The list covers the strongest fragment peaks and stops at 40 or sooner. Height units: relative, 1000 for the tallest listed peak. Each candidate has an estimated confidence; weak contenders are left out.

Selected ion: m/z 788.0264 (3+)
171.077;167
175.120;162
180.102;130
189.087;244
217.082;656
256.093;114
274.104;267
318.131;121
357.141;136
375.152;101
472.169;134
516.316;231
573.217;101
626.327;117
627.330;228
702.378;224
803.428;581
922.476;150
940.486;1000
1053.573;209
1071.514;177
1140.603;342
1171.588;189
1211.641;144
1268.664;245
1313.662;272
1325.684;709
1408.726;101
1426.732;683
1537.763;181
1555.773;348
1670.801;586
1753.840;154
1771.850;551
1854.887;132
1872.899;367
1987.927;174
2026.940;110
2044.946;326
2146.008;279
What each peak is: 175.120 y(1); 189.087 a(2); 217.082 b(2); 256.093 int(DTG-H2O); 274.104 int(DTG); 318.131 b(3); 357.141 b(4)-H2O; 375.152 b(4); 472.169 b(5)-H2O; 516.316 y(4); 573.217 b(6)-H2O; 626.327 y(12)-NH3^2+; 702.378 y(6); 803.428 y(7); 922.476 y(8)-H2O; 940.486 y(8); 1053.573 y(9); 1140.603 y(10); 1211.641 y(11); 1268.664 y(12); 1325.684 y(13); 1408.726 y(14)-H2O; 1426.732 y(14); 1537.763 y(15)-H2O; 1555.773 y(15); 1670.801 y(16); 1753.840 y(17)-H2O; 1771.850 y(17); 1854.887 y(18)-H2O; 1872.899 y(18); 1987.927 y(19); 2026.940 y(20)-H2O; 2044.946 y(20); 2146.008 y(21)
Best candidate: TDTGDTTDETGGASIHTADEVLR
Probability: 99%
Other candidates: none found
Mods: none
Chemical formula: C94H152N28O43
Precursor mass error: +0.2 ppm
Explained intensity: 90%
Bond coverage: 18 of 22
Protein: inositol-phosphate phosphatase (suhB1, A0ABY3YVV2)

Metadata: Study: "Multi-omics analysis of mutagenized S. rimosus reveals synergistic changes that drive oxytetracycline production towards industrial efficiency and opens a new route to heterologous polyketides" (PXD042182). The specimen is from Streptomyces rimosus subsp. rimosus. Recorded for this sample: material: cells. For digestion, trypsin was used. For these measurements the instrument was Q Exactive HF. The peak lists were processed by MaxQuant, which moves fragments of known charge to their 1+ m/z.